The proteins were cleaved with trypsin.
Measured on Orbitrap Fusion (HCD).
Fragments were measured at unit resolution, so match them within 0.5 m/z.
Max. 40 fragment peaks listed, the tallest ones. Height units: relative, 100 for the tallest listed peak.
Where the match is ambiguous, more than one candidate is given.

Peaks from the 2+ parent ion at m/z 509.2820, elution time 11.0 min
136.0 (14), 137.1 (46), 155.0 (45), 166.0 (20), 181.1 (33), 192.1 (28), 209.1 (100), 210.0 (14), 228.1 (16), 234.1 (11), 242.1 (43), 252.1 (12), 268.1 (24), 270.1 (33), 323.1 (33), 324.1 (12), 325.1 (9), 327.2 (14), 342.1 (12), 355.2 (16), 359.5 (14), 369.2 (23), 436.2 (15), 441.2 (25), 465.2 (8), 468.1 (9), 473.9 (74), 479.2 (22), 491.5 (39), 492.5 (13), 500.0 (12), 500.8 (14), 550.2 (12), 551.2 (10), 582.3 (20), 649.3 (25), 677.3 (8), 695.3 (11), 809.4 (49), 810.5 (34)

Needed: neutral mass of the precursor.
That works out to 1016.549 Da: (m/z − 1.00728) × 2.

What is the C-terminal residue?
Lysine [K].

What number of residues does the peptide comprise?
The peptide has 9 residues.

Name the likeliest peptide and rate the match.
1) AHNINVVDK(+8): secure

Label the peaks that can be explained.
{"137.1": "y1-18", "155.0": "y1", "181.1": "a2", "209.1": "b2", "252.1": "y2-18", "270.1": "y2", "323.1": "b3", "369.2": "y3", "436.2": "b4", "468.1": "y4", "473.9": "y8^2", "550.2": "b5", "582.3": "y5", "649.3": "b6", "695.3": "y6", "809.4": "y7"}

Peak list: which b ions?
b2, b3, b4, b5 and b6.

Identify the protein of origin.
Nicotinamidase (PNC1, P53184), residues 208 to 216.

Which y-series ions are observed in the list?
y1, y2, y3, y4, y5, y6, y7 and y8.